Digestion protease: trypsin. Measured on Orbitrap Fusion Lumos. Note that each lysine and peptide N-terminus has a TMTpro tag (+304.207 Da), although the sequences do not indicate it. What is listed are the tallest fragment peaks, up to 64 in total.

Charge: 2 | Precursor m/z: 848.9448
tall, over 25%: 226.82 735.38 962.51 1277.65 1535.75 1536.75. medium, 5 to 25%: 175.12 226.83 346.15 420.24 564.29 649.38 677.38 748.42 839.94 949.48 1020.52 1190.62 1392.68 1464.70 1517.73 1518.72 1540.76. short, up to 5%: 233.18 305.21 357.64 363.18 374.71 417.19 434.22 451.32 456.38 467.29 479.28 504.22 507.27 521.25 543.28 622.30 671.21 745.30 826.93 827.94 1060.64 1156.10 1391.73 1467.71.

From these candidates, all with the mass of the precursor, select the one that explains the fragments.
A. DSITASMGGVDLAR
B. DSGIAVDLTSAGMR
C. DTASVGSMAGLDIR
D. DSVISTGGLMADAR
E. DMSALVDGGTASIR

Answer: B
Tally of matched b and y ions: 5 for A, 17 for B, 3 for C, 5 for D and 3 for E.

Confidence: 99%
Fragment ions:
* 175.12 = y1
* 363.18 = y3
* 434.22 = y4
* 521.25 = y5
* 622.30 = y6
* 735.38 = y7
* 949.48 = y9
* 1020.52 = y10
* 1190.62 = y12
* 1277.65 = y13
* 420.24 = b1
* 507.27 = b2
* 564.29 = b3
* 677.38 = b4
* 748.42 = b5
* 962.51 = b7
* 1391.73 = b12
* 346.15 = y3-NH3
* 417.19 = y4-NH3
* 504.22 = y5-NH3
* 479.28 = a2
* 649.38 = a4
* 839.94 = parent-H2O^2
* 305.21 = tag ion